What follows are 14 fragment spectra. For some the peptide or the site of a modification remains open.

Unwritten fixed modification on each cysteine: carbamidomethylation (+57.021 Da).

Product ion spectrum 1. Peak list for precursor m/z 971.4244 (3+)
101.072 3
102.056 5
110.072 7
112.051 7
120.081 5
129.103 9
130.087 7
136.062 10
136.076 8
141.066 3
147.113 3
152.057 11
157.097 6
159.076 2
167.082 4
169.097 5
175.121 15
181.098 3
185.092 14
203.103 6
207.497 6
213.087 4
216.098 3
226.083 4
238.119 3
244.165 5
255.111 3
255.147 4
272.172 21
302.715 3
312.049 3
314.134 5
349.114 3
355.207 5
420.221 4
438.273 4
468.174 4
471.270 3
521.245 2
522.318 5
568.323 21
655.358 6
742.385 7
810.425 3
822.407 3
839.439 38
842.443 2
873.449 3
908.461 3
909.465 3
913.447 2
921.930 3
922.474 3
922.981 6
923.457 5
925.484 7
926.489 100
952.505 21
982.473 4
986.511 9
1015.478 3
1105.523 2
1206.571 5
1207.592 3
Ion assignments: [(175.12, "y(1) +R"), (471.27, "y(4) +PAQ"), (568.32, "y(5) +P"), (655.36, "y(6) +S"), (742.39, "y(7) +S"), (839.44, "y(8) +P"), (420.22, "y(8)++"), (986.51, "y(9) +F"), (203.10, "b(2) +TT"), (822.41, "y(8)-NH3"), (1105.52, "y(21)-H3PO4++"), (185.09, "b(2)-H2O"), (314.13, "b(3)-H2O"), (521.25, "internal PSAHQ"), (101.07, "imm. Q"), (102.06, "imm. E"), (110.07, "imm. H"), (120.08, "imm. F"), (136.08, "imm. Y")]
What it could be: {"TTENGTPTPSAHQTS(+79.97)N(+0.98)GYFPSSPPAQR with an M+1 precursor": 0.75, "TTEN(+0.98)GTPTPSAHQTS(+79.97)NGYFPSSPPAQR with an M+1 precursor": 0.10, "another sequence or form": 0.15}
Organism: Neurospora crassa

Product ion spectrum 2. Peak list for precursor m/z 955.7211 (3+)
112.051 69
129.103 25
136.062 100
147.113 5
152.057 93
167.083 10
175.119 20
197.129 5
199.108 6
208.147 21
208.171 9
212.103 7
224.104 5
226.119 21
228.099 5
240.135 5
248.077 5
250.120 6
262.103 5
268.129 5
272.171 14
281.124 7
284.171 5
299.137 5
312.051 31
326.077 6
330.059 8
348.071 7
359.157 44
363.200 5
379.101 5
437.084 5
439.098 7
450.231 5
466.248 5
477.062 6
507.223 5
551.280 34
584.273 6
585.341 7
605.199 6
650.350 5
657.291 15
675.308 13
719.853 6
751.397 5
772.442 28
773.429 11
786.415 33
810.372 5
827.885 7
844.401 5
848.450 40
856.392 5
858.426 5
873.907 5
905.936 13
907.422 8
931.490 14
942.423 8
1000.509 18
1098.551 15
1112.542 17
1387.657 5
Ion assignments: [(175.12, "y(1) +R"), (363.20, "y(3) +ST"), (450.23, "y(4) +S"), (551.28, "y(5) +T"), (650.35, "y(6) +V"), (751.40, "y(7) +T"), (848.45, "y(8) +P"), (844.40, "b(8)"), (931.49, "y(9)-H3PO4"), (466.25, "y(9)-H3PO4++"), (584.27, "b(6)-H2O")]
What it could be: {"TKDGAEIETS(+79.97)T(+79.97)PGGSGTST(+79.97)PTVTSSTR": 0.45, "TKDGAEIET(+79.97)ST(+79.97)PGGSGTST(+79.97)PTVTSSTR": 0.30, "TKDGAEIET(+79.97)S(+79.97)TPGGSGTST(+79.97)PTVTSSTR": 0.10, "another sequence or form": 0.15}
The fragments leave the site open.
Organism: Neurospora crassa

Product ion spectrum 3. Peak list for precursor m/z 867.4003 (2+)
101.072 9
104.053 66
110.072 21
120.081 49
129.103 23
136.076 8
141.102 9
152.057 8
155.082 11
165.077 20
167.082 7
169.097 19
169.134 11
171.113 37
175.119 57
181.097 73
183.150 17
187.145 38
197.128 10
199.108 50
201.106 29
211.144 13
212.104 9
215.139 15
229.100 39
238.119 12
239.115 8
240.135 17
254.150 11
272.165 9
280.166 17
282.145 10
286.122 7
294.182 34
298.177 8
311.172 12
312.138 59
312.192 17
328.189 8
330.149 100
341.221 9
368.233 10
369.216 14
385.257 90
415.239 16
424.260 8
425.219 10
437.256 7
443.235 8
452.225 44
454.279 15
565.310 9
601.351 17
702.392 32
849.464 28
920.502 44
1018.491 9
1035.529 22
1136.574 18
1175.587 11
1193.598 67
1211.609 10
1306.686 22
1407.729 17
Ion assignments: [(175.12, "y(1) +R"), (385.26, "y(3) +PI"), (1018.49, "y(8)"), (229.10, "b(2) +MP"), (330.15, "b(3) +T"), (443.24, "b(4) +L"), (368.23, "y(3)-NH3"), (454.28, "y(4)-H3PO4"), (601.35, "y(5)-H3PO4"), (702.39, "y(6)-H3PO4"), (849.46, "y(7)-H3PO4"), (920.50, "y(8)-H3PO4"), (1035.53, "y(9)-H3PO4"), (1136.57, "y(10)-H3PO4"), (1193.60, "y(11)-H3PO4"), (1306.69, "y(12)-H3PO4"), (1407.73, "y(13)-H3PO4"), (312.14, "b(3)-H2O"), (425.22, "b(4)-H2O"), (201.11, "a(2)"), (415.24, "a(4)"), (171.11, "internal LG"), (181.10, "internal PT-H2O"), (183.15, "internal PI-CO"), (187.15, "internal TL-CO"), (197.13, "internal TL-H2O"), (199.11, "internal PT"), (211.14, "internal PI"), (215.14, "internal TL"), (294.18, "internal PTL-H2O"), (312.19, "internal PTL"), (369.22, "internal PTLG"), (104.05, "imm. M"), (120.08, "imm. F")]
What it could be: {"MPTLGTDAFTFS(+79.97)PIR": 0.99}
Backbone bonds with an ion: 6 of 14
Organism: Neurospora crassa

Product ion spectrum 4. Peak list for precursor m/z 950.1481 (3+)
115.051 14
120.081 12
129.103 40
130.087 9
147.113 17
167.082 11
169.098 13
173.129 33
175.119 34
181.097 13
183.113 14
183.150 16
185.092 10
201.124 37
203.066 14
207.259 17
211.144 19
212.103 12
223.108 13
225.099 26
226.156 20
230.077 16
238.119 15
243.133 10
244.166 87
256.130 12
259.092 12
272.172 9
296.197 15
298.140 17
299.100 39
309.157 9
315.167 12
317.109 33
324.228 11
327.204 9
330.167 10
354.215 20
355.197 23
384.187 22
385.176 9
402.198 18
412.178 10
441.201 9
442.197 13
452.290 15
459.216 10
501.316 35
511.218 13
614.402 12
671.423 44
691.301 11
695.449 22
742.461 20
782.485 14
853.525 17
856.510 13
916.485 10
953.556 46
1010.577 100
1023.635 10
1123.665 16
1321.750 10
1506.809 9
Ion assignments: [(147.11, "y(1) +K"), (244.17, "y(2) +P"), (695.45, "y(6)"), (782.49, "y(7) +S"), (853.53, "y(8) +A"), (1023.64, "y(10) +GL"), (115.05, "b(2) +GG"), (230.08, "b(3) +D"), (317.11, "b(4) +S"), (129.10, "y(1)-H2O"), (130.09, "y(1)-NH3"), (226.16, "y(2)-H2O"), (354.22, "y(3)-H2O"), (355.20, "y(3)-NH3"), (299.10, "b(4)-H2O"), (412.18, "b(5)-H2O"), (238.12, "internal ASP-H2O"), (256.13, "internal ASP"), (315.17, "internal TVN"), (324.23, "internal PLL"), (327.20, "internal VNL"), (452.29, "internal PLLQ")]
What it could be: {"GGDSITVNLGSSPTKS(+79.97)ENGLASPLLQPK with an M+1 precursor": 0.40, "GGDSITVNLGSS(+79.97)PTKSENGLASPLLQPK with an M+1 precursor": 0.25, "GGDSITVNLGSSPT(+79.97)KSENGLASPLLQPK with an M+1 precursor": 0.10, "GGDSITVNLGS(+79.97)SPTKSENGLASPLLQPK with an M+1 precursor": 0.05, "another sequence or form": 0.20}
The fragments leave the site open.

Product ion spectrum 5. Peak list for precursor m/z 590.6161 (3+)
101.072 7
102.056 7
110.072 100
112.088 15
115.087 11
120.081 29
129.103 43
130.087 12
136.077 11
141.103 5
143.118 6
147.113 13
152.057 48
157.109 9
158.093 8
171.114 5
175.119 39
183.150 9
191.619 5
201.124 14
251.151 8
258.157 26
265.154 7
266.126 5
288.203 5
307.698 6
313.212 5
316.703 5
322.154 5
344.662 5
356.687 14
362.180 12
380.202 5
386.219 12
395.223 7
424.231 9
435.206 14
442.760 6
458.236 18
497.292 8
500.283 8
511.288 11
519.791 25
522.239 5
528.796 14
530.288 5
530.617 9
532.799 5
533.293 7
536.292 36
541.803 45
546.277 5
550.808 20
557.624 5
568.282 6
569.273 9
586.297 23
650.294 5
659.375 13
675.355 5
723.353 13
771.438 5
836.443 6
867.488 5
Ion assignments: [(175.12, "y(1) +R"), (322.15, "y(2) +M(+15.99)"), (522.24, "y(4) +AE"), (650.29, "y(5) +Q"), (313.21, "b(2) +RR"), (157.11, "b(2)++"), (435.21, "b(6)++"), (158.09, "y(1)-NH3"), (258.16, "y(2)-CH4SO"), (458.24, "y(4)-CH4SO"), (586.30, "y(5)-CH4SO"), (723.35, "y(6)-CH4SO"), (836.44, "y(7)-CH4SO"), (191.62, "b(3)-H3PO4++"), (265.15, "b(4)-H3PO4++"), (386.22, "b(6)-H3PO4++"), (442.76, "b(7)-H3PO4++"), (511.29, "b(8)-H3PO4++"), (675.36, "b(11)-H3PO4++"), (557.62, "prec-H3PO4+++"), (101.07, "imm. Q"), (102.06, "imm. E"), (110.07, "imm. H"), (112.09, "imm. R-NH3"), (120.08, "imm. F")]
What it could be: {"RRS(+79.97)FIELHQAEM(+15.99)R with an M+1 precursor": 0.99}
Backbone bonds with an ion: 6 of 12
Organism: Neurospora crassa

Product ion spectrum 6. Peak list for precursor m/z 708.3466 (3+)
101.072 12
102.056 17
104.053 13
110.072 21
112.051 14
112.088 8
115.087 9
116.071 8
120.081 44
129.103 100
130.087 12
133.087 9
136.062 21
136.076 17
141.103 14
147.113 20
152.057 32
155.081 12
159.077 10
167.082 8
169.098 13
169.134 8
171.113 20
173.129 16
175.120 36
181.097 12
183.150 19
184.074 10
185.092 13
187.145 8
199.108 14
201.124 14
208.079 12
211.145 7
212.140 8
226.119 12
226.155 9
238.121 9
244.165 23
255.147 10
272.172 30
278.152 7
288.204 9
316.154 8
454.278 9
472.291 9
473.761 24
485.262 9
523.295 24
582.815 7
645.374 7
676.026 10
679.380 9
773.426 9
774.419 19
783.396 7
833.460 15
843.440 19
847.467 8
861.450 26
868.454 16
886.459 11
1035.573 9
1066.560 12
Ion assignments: [(175.12, "y(1) +R"), (272.17, "y(2) +P"), (472.29, "y(4) +LS"), (886.46, "y(8)"), (645.37, "b(5)"), (774.42, "b(6) +E"), (861.45, "b(7) +S"), (255.15, "y(2)-NH3"), (454.28, "y(4)-H2O"), (868.45, "y(8)-H2O"), (485.26, "y(9)-H3PO4++"), (1066.56, "y(10)-H3PO4"), (843.44, "b(7)-H2O"), (833.46, "a(7)"), (316.15, "internal DLS"), (102.06, "imm. E"), (112.09, "imm. R-NH3"), (120.08, "imm. F")]
What it could be: {"LREVFESPPT(+79.97)PTTDLSPR with an M+1 precursor": 0.75, "LREVFESPPTPT(+79.97)TDLSPR with an M+1 precursor": 0.10, "LREVFESPPTPTT(+79.97)DLSPR with an M+1 precursor": 0.10}
The fragments leave the site open.
Organism: Neurospora crassa

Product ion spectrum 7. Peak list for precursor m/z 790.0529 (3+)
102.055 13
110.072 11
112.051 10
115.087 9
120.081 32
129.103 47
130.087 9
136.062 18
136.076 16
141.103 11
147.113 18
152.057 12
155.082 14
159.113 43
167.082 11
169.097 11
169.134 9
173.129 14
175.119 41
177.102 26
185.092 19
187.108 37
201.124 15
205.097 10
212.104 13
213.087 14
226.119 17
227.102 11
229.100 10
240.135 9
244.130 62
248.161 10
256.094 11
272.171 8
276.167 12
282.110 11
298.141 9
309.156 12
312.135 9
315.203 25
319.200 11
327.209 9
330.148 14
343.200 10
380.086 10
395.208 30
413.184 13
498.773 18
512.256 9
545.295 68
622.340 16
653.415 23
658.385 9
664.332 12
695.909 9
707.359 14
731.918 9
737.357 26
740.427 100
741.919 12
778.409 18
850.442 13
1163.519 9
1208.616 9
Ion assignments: [(147.11, "y(1) +K"), (248.16, "y(2) +T"), (319.20, "y(3) +A"), (545.30, "y(5) +PE"), (658.39, "y(6) +I"), (187.11, "b(2) +SV"), (244.13, "b(3) +G"), (343.20, "b(4) +V"), (129.10, "y(1)-H2O"), (130.09, "y(1)-NH3"), (498.77, "y(10)-H3PO4++"), (1208.62, "y(12)-H3PO4"), (169.10, "b(2)-H2O"), (226.12, "b(3)-H2O"), (159.11, "a(2)"), (315.20, "a(4)"), (298.14, "internal PEA"), (380.09, "internal PDS(+79.97)"), (102.06, "imm. E")]
What it could be: {"SVGVPM(+15.99)TTVTAPDS(+79.97)PTAIPEATK with an M+2 precursor": 0.70, "SVGVPM(+15.99)TTVTAPDSPT(+79.97)AIPEATK with an M+2 precursor": 0.15, "another sequence or form": 0.15}
The fragments leave the site open.
Organism: Neurospora crassa

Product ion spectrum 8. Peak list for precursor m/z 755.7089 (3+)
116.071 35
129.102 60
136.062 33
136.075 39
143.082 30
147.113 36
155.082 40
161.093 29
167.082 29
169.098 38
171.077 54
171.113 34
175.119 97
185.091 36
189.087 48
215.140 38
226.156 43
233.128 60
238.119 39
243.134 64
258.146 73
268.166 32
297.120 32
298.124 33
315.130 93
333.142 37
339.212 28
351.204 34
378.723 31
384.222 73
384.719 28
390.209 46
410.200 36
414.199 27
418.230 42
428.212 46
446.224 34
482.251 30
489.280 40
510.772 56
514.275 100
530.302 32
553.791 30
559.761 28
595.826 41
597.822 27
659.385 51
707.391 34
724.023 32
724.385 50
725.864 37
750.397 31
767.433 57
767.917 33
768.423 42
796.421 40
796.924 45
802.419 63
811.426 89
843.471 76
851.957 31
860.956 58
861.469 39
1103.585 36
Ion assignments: [(175.12, "y(1) +R"), (514.28, "y(5)"), (767.43, "y(7) +PR"), (384.22, "y(7)++"), (559.76, "y(10)++ +PSS(+79.97)"), (189.09, "b(2) +ST"), (333.14, "b(4) +SG"), (446.22, "b(5) +L"), (750.40, "y(7)-NH3"), (510.77, "y(10)-H3PO4++"), (595.83, "y(12)-H3PO4++"), (724.39, "y(15)-H3PO4++"), (767.92, "y(16)-H3PO4++"), (811.43, "y(17)-H3PO4++"), (860.96, "y(18)-H3PO4++"), (171.08, "b(2)-H2O"), (315.13, "b(4)-H2O"), (428.21, "b(5)-H2O"), (161.09, "a(2)"), (418.23, "a(5)"), (258.15, "internal SGL"), (268.17, "internal GLP"), (768.42, "y(16)-H3PO4++ M+1")]
What it could be: {"STSGLVSSGTVGLPSS(+79.97)PRPGANR with an M+1 precursor": 0.90, "STSGLVSSGTVGLPS(+79.97)SPRPGANR with an M+1 precursor": 0.10}
The fragments leave the site open.
Backbone bonds with an ion: 7 of 22
Organism: Neurospora crassa

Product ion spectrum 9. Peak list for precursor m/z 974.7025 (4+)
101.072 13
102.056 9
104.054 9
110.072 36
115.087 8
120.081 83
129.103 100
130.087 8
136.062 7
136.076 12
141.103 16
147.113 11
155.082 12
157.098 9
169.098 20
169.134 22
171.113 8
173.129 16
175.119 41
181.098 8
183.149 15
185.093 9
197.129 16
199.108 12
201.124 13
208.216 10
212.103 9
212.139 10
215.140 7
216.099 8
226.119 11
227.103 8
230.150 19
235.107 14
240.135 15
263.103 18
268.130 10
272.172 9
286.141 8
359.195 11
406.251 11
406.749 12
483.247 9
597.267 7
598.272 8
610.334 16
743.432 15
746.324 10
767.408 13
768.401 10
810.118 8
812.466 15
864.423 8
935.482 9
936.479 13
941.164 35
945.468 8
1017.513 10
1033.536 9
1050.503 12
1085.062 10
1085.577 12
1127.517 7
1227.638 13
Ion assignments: [(175.12, "y(1) +R"), (767.41, "y(14)++"), (230.15, "b(2) +TK"), (359.20, "b(3) +E"), (746.32, "b(7)"), (936.48, "y(18)-H3PO4++"), (1085.06, "y(21)-H3PO4++"), (1227.64, "y(24)-H3PO4++"), (212.14, "b(2)-H2O"), (101.07, "imm. Q"), (102.06, "imm. E"), (110.07, "imm. H")]
What it could be: {"TKEGNTDPSSTSHPTSPVTPTS(+79.97)ASSLDRNSIQSSIAR with an M+2 precursor": 0.15, "TKEGNTDPSSTSHPTSPVTPT(+79.97)SASSLDRNSIQSSIAR with an M+2 precursor": 0.10, "TKEGNTDPSSTSHPTSPVTPTSASSLDRNSIQS(+79.97)SIAR with an M+2 precursor": 0.05, "TKEGN(+0.98)TDPSSTSHPTSPVTPT(+79.97)SASSLDRNSIQSSIAR with an M+1 precursor": 0.05, "another sequence or form": 0.65}

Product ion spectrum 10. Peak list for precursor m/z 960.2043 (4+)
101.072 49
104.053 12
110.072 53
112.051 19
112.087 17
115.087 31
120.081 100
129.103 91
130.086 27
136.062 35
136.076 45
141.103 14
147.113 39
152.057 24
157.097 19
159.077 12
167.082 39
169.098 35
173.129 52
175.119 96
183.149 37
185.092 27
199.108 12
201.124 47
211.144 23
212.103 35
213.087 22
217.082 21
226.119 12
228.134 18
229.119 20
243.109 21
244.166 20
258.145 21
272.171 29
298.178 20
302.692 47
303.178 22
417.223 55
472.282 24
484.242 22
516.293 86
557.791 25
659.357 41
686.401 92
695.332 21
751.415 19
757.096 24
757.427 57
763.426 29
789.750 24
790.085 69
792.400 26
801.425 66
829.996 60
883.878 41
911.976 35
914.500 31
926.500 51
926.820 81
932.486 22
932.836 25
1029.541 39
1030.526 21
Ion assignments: [(175.12, "y(1) +R"), (303.18, "y(2) +Q"), (417.22, "y(3) +N"), (516.29, "y(4) +V"), (686.40, "y(6) +GI"), (801.43, "y(7) +D"), (914.50, "y(8) +L"), (1029.54, "y(9) +D"), (217.08, "b(2) +TD"), (883.88, "b(15)++"), (298.18, "internal PLS"), (484.24, "internal PLSAD"), (101.07, "imm. Q"), (112.09, "imm. R-NH3"), (120.08, "imm. F")]
What it could be: {"TDEPRKSQGFNQS(+79.97)PNPLSADLTTNQDLDGIVNQR with an M+2 precursor": 0.70, "TDEPRKS(+79.97)QGFNQSPNPLSADLTTNQDLDGIVNQR with an M+2 precursor": 0.15, "another sequence or form": 0.15}
The fragments leave the site open.
Organism: Neurospora crassa

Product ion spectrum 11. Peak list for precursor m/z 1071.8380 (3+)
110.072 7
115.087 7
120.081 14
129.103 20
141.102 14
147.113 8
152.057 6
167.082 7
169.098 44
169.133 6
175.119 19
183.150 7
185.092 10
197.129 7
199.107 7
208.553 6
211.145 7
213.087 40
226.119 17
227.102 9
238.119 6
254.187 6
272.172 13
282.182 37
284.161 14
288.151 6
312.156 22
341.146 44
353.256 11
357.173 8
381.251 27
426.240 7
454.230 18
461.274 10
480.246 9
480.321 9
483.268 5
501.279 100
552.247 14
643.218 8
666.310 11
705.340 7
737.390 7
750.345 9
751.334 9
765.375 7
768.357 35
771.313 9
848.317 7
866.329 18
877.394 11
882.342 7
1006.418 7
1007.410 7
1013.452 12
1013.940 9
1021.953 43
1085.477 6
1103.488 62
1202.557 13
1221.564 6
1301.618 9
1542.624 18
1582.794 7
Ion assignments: [(147.11, "y(1) +K"), (461.27, "y(4) +KEG"), (705.34, "y(6) +ED"), (877.39, "y(8) +GD"), (1103.49, "y(10) +PE"), (552.25, "y(10)++"), (1202.56, "y(11) +V"), (1301.62, "y(12) +V"), (1582.79, "y(15) +PAI"), (185.09, "b(2) +SP"), (284.16, "b(3) +V"), (866.33, "b(8)"), (129.10, "y(1)-H2O"), (1085.48, "y(10)-H2O"), (167.08, "b(2)-H2O"), (768.36, "b(8)-H3PO4"), (848.32, "b(8)-H2O"), (1221.56, "b(12)-H3PO4"), (282.18, "internal PAI"), (312.16, "internal PDV"), (341.15, "internal PQD"), (381.25, "internal VPAI"), (454.23, "internal PQDL"), (480.25, "internal PDVPA"), (480.32, "internal PAIVV"), (643.22, "internal PEGDED"), (666.31, "internal PQDLPD")]
What it could be: {"SPVSS(+79.97)DNVPQDLPDVPAIVVPEGDEDKEGK with an M+1 precursor": 0.45, "SPVS(+79.97)SDNVPQDLPDVPAIVVPEGDEDKEGK with an M+1 precursor": 0.30, "S(+79.97)PVSSDNVPQDLPDVPAIVVPEGDEDKEGK with an M+1 precursor": 0.10}
The fragments leave the site open.
Organism: Neurospora crassa

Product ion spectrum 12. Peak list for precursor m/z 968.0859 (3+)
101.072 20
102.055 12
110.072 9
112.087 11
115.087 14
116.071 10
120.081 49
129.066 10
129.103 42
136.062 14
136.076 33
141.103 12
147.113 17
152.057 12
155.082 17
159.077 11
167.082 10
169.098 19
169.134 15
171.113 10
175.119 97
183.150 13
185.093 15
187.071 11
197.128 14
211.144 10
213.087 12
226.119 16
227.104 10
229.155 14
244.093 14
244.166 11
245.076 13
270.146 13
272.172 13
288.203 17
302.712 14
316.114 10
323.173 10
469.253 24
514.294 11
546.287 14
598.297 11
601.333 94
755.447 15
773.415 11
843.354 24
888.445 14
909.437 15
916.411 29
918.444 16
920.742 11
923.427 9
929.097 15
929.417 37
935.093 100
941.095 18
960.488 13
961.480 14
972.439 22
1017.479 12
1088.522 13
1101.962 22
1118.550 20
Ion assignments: [(175.12, "y(1) +R"), (288.20, "y(2) +L"), (546.29, "y(4) +EE"), (773.42, "y(6) +QV"), (888.45, "y(7) +D"), (1017.48, "y(8) +E"), (1088.52, "y(9) +A"), (270.15, "b(3)-H3PO4"), (101.07, "imm. Q"), (102.06, "imm. E"), (112.09, "imm. R-NH3"), (120.08, "imm. F")]
What it could be: {"TS(+79.97)VSVGTPVADQ(+0.98)FADEEAEDQVEELR": 0.40, "TSVSVGT(+79.97)PVADQFADEEAEDQVEELR with an M+1 precursor": 0.15, "TSVS(+79.97)VGTPVADQFADEEAEDQVEELR with an M+1 precursor": 0.10, "TS(+79.97)VSVGTPVADQFADEEAEDQVEELR with an M+1 precursor": 0.10, "another sequence or form": 0.25}

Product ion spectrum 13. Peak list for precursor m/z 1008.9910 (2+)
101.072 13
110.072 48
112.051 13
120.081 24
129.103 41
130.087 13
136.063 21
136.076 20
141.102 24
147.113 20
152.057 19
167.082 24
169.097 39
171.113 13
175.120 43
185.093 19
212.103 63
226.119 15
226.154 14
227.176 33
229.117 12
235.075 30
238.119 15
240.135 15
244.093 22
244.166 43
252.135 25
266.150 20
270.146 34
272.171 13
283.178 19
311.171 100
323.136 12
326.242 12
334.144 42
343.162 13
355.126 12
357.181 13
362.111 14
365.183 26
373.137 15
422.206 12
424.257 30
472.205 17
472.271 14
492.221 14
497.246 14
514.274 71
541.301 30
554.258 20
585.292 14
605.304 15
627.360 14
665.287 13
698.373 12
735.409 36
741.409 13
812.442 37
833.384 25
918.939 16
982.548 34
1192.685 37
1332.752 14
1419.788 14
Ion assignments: [(175.12, "y(1) +R"), (514.27, "y(4) +PNQ"), (627.36, "y(5) +L"), (741.41, "y(6) +N"), (812.44, "y(7) +A"), (982.55, "y(9) +GI"), (1192.69, "y(11) +PI"), (169.10, "b(2) +PA"), (270.15, "b(3) +T"), (497.25, "y(4)-NH3"), (1332.75, "y(13)-H3PO4"), (1419.79, "y(14)-H3PO4"), (252.14, "b(3)-H2O"), (141.10, "a(2)"), (101.07, "imm. Q")]
What it could be: {"PATTESAS(+79.97)PIGIANLPNQR": 0.90, "PATTES(+79.97)ASPIGIANLPNQR": 0.10}
The fragments leave the site open.
Backbone bonds with an ion: 9 of 18
Organism: Neurospora crassa

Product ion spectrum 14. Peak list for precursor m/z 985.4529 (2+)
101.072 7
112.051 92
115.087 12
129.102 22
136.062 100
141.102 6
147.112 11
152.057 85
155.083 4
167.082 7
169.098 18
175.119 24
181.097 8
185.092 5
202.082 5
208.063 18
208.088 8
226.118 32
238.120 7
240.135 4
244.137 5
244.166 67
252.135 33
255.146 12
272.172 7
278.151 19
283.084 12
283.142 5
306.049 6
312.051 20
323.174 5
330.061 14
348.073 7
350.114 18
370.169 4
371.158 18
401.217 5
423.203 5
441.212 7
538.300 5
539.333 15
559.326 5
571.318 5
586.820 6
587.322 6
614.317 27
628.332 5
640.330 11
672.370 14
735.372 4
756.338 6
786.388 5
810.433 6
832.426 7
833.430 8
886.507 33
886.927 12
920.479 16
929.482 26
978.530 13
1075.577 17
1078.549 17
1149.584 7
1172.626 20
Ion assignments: [(147.11, "y(1) +K"), (244.17, "y(2) +P"), (614.32, "y(6)"), (810.43, "y(8) +PV"), (978.53, "y(10) +PA"), (1075.58, "y(11) +P"), (538.30, "y(11)++"), (1172.63, "y(12) +P"), (586.82, "y(12)++"), (129.10, "y(1)-H2O"), (628.33, "y(13)-H3PO4++"), (587.32, "y(12)++ M+1")]
What it could be: {"SDSSAPAT(+79.97)PPPAPVPSADPK with an M+1 precursor": 0.45, "S(+79.97)DSSAPATPPPAPVPSADPK with an M+1 precursor": 0.25, "SDSS(+79.97)APATPPPAPVPSADPK with an M+1 precursor": 0.15, "another sequence or form": 0.15}
The fragments leave the site open.
Organism: Neurospora crassa

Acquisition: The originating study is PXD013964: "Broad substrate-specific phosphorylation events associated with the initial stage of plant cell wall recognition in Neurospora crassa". Sample organism: Neurospora crassa. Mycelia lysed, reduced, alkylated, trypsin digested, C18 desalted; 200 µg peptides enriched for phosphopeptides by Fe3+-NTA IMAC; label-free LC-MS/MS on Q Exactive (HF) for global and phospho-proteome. The proteins underwent trypsin digestion.